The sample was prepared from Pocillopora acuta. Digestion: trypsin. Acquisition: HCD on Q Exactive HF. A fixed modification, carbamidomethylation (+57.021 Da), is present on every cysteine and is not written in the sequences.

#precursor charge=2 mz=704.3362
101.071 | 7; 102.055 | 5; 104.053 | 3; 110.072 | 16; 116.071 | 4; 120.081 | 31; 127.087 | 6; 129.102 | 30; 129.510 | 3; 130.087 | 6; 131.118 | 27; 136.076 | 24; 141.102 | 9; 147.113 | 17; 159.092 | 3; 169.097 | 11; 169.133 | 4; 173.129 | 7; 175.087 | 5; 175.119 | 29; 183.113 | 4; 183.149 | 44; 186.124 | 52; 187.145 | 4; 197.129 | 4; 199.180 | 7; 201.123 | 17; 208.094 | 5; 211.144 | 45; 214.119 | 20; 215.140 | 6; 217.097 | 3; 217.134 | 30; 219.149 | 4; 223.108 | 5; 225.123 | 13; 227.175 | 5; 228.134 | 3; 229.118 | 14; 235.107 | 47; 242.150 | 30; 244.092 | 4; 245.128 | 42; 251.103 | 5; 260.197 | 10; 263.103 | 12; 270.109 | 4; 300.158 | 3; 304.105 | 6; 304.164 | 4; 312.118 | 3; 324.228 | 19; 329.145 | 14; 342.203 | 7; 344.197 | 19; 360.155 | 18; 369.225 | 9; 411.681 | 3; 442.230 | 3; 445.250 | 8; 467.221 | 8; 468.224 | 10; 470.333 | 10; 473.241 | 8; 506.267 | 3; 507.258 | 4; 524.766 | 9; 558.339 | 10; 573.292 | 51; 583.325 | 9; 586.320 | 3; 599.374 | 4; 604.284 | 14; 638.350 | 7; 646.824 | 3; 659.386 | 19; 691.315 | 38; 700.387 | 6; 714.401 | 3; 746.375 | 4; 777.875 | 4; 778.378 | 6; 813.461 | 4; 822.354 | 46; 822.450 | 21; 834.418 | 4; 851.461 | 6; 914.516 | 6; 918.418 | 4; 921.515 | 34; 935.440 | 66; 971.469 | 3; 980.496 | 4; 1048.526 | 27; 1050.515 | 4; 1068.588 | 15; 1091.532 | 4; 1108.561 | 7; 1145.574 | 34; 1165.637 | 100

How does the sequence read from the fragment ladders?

The precursor appears at m/z 704.3362 with charge 2+; its neutral mass is 1406.658 Da.

y series, read from the C-terminus, beginning at water plus a proton (19.018):
y1 175.119: +156.101 = R
y2 304.164: +129.045 = E
y3 467.221: +163.057 = Y
y4 604.284: +137.063 = H
y5 691.315: +87.031 = S
y6 822.354: +131.039 = M
y7 935.440: +113.086 = L/I
y8 1048.526: +113.086 = L/I
y9 1145.574: +97.048 = P
Intact peptide (MH+) less the final y ion: 262.09 = a gap, perhaps D + F, or M + M

Beginning at a proton (1.007), read the b ions from the N-terminus:
b2 263.103: +262.096 = a gap, perhaps D + F, or M + M
b3 360.155: +97.052 = P
b4 473.241: +113.086 = L/I
b5 586.320: +113.079 = L/I

These steps get as far as <gap 262.096>PLLMSHYER, leaving the gaps open. I and L are not distinguished.

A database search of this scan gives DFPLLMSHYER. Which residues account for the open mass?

262.096 = DF (calculated 262.095)
Its calculated mass is 1406.665 Da, and the precursor gives 1406.658.

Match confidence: strong
Assignments:
ion	m/z
immonium E	102.055
immonium M	104.053
immonium H	110.072
immonium F	120.081
immonium Y	136.076
y1	175.119
a2	235.107
b2	263.103
y2	304.164
internal PLL	324.228
b3	360.155
y6^2	411.681
y3	467.221
y7^2	468.224
b4	473.241
y8^2	524.766
y9^2	573.292
b5	586.320
y4	604.284
y10^2	646.824
y5	691.315
y6	822.354
y7-NH3	918.418
y7	935.440
y8	1048.526
y9	1145.574
Apparently also in the isolation window: IQPFVYTIQAAR (2+, m/z 703.89): b2 242.150, y4 445.250, y5 558.339, y6 659.386, y7 822.450, y8 921.515, y9 1068.588, y10 1165.637